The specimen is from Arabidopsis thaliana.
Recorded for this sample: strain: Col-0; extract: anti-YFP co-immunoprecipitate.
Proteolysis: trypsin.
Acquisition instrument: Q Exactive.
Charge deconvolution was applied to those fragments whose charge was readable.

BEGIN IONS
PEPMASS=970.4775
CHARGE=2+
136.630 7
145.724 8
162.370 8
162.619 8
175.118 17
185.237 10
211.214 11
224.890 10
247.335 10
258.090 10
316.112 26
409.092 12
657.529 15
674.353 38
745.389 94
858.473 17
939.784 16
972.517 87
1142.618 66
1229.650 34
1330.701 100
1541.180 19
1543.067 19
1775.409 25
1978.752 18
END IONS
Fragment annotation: y1 +R 175.118, y6 674.353, y7 +A 745.389, y8 +I 858.473, y9 +N 972.517, y11 +GL 1142.618, y12 +S 1229.650, y13 +T 1330.701, b3 +AED 316.112
Proposed sequence: AEDFFTSGLNIAGNTINR [very strong, 99%]
Elemental formula: C84H130N24O29; Error: -1.6 ppm; Explained intensity: 70%; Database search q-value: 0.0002